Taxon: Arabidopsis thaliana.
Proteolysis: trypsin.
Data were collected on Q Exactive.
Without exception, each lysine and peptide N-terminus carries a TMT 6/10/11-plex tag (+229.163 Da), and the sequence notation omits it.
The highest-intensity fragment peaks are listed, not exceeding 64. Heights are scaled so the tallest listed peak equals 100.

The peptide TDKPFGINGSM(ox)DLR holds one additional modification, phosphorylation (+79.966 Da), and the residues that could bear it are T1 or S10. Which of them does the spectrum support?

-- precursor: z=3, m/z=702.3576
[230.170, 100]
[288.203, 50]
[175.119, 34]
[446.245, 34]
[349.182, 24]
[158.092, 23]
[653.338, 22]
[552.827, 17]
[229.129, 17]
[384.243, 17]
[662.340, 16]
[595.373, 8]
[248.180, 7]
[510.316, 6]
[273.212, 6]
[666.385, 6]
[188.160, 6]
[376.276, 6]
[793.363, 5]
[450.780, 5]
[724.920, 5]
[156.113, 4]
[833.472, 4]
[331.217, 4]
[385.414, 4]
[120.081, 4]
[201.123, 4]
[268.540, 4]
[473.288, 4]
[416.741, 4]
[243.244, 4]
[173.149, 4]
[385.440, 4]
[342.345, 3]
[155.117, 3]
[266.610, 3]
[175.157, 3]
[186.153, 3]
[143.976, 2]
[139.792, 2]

Ion(s) b2 at 446.245, b6++ at 552.827 and b8++ at 666.385: match for S10, no match for T1. site: S10 | peptide: TDKPFGINGS(ph)M(ox)DLR.

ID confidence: 99%
Labelled peaks: imm(F) (120.081); y1-NH3 (158.092); y1 (175.119); cleaved tag (230.170); y2 (288.203); b1 (331.217); b2 (446.245); b4++ (450.780); b6++ (552.827); b8++ (666.385)